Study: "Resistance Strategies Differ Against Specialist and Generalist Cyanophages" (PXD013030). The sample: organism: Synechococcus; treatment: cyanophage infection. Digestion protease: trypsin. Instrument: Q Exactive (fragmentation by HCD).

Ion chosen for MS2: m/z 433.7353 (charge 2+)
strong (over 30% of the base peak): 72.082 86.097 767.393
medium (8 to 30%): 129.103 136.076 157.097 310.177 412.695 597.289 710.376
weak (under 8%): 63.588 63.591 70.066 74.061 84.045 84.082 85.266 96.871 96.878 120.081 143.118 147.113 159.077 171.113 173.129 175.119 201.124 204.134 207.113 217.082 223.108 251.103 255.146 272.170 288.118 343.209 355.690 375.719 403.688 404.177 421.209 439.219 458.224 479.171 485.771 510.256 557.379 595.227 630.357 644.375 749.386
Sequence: VGLSAEYK
P(correct): 0.99
Mods: none
Matched intensity: 79%
Backbone bonds with an ion: 7 of 7
Measured neutral mass: 865.456 Da
Residues whose order the peaks leave open: none
Fragment ions: 72.082 imm. V, 84.045 imm. E-H2O, 84.082 imm. K-NH3, 86.097 imm. L/I, 129.103 a2, 136.076 imm. Y, 143.118 internal-GL-CO, 147.113 y1, 157.097 b2, 159.077 internal-SA, 171.113 internal-GL, 173.129 internal-LS-CO, 201.124 internal-LS, 288.118 internal-SAE, 310.177 y2, 355.690 y6²⁺, 421.209 y3-H2O, 439.219 y3, 510.256 y4, 597.289 y5, 710.376 y6, 749.386 y7-H2O, 767.393 y7